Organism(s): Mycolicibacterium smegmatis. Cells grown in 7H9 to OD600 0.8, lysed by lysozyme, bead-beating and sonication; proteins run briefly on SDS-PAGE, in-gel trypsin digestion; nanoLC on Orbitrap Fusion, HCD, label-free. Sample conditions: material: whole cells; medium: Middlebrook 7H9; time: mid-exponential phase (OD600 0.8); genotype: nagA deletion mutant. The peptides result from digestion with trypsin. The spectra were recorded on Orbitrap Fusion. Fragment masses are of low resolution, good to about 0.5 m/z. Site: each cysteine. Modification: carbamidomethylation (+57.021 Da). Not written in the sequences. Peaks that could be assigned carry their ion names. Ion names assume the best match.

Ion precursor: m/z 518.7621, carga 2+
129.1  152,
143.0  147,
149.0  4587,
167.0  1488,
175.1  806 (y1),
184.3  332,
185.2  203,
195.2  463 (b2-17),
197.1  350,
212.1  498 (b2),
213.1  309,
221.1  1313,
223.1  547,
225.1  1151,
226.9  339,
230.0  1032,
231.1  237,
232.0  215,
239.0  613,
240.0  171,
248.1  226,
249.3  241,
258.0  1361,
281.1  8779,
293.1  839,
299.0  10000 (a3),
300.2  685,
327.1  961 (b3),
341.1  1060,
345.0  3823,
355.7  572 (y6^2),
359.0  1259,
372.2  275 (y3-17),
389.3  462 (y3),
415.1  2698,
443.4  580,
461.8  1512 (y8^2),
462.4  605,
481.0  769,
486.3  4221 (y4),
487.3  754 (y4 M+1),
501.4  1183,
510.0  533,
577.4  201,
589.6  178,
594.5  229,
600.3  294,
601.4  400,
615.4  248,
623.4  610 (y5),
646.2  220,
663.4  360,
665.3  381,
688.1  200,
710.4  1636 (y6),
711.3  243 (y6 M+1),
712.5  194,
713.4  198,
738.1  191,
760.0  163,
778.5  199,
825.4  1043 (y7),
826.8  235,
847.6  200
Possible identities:
1. NPDSHPTLR - 99%
PTMs: none
Calculated mass: 1035.5098 Da
Mass error: -0.1 ppm
Explained intensity: 36%
Backbone bonds with an ion: 7 of 8
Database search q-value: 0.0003
Source protein: Trehalase (MSMEG_4535, A0R0W9)